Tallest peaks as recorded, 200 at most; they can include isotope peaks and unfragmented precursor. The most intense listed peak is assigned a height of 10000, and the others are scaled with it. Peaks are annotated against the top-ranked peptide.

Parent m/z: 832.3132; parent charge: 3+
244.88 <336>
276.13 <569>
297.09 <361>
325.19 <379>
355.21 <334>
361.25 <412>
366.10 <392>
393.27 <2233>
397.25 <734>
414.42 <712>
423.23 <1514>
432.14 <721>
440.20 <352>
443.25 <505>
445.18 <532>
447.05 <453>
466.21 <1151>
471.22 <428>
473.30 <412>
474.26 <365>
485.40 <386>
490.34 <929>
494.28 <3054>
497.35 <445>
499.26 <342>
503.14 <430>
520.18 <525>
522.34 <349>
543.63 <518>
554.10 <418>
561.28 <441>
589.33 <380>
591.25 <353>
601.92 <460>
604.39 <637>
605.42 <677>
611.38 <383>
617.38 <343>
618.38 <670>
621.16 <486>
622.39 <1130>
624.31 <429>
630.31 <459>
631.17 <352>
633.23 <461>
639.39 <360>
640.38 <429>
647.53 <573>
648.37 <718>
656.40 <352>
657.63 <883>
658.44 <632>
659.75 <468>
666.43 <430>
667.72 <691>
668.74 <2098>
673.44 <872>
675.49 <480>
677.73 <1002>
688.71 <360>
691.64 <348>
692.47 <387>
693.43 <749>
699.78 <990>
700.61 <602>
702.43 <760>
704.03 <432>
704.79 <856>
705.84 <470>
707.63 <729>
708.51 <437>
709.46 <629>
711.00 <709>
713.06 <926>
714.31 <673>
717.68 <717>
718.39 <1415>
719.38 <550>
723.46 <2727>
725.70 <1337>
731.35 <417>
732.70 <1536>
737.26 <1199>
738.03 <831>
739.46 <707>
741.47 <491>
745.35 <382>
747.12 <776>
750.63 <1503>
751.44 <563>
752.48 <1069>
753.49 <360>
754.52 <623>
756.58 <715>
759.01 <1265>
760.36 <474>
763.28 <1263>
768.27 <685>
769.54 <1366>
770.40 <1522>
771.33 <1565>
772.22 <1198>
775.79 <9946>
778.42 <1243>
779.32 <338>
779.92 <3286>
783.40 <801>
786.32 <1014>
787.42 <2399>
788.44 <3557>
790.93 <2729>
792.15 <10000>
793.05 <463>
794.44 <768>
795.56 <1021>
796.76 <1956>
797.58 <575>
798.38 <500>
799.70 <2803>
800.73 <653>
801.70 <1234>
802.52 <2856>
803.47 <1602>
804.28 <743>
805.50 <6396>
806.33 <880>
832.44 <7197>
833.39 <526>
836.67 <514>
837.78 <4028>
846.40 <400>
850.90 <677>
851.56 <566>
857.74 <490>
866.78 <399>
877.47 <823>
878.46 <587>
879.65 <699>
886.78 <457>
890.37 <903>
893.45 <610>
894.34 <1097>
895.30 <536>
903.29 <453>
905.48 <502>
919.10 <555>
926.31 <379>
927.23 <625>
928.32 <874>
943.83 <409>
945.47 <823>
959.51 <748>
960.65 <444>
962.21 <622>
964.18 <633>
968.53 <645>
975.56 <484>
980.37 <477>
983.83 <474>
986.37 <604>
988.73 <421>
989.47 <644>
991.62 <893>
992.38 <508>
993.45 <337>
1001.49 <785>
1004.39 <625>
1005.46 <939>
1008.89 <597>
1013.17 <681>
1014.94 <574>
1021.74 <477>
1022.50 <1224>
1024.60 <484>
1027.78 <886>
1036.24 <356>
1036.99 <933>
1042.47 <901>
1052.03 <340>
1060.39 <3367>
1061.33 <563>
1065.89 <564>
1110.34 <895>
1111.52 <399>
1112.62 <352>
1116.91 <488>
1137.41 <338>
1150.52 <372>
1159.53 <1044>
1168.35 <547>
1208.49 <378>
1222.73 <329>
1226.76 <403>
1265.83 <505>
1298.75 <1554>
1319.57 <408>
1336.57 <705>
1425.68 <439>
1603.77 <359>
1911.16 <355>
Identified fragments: 276.13 is y2, 423.23 is y3, 432.14 is b4, 494.28 is y4, 622.39 is y5, 648.37 is b6, 668.74 is b12^2, 673.44 is y12^2, 718.39 is b13^2, 723.46 is y6, 737.26 is y13^2, 763.28 is b7, 775.79 is b14^2, 794.44 is y7, 801.70 is y14^2, 894.34 is b8, 895.30 is b8 isotope, 928.32 is y8-NH3 or b17-H2O^2, 945.47 is y8, 1005.46 is b9-NH3, 1022.50 is b9, 1036.99 is b19^2, 1042.47 is y9-H2O, 1060.39 is y9, 1061.33 is y9 isotope, 1110.34 is b20^2, 1150.52 is b10, 1159.53 is y10, 1336.57 is b12
Candidates, best first:
1. NADMSEDMQQDAVDC[+47.9847]ATQAM[+15.9949]EK	90%
Mods: trioxidation on C15 and oxidation on M20
Chemical formula: C93H151N27O45S4
Theoretical neutral mass: 2493.9240 Da
Precursor mass error: -2.5 ppm
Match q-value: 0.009
Protein's organism: Mus musculus
Observed mass: 2493.918 Da

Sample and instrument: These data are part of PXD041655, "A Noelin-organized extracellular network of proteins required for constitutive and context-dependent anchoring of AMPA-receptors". Species in the dataset: Mus musculus and Rattus norvegicus. The sample: method: Orbitrap Elite, nanoLC-MS/MS, CID top-10, positive; genotype: wild type; treatment: affinity purification with anti-GluA1-4 antibody mix. The digest was prepared with trypsin. Fragmentation = CID. Fragment masses are of low resolution, good to about 0.5 m/z.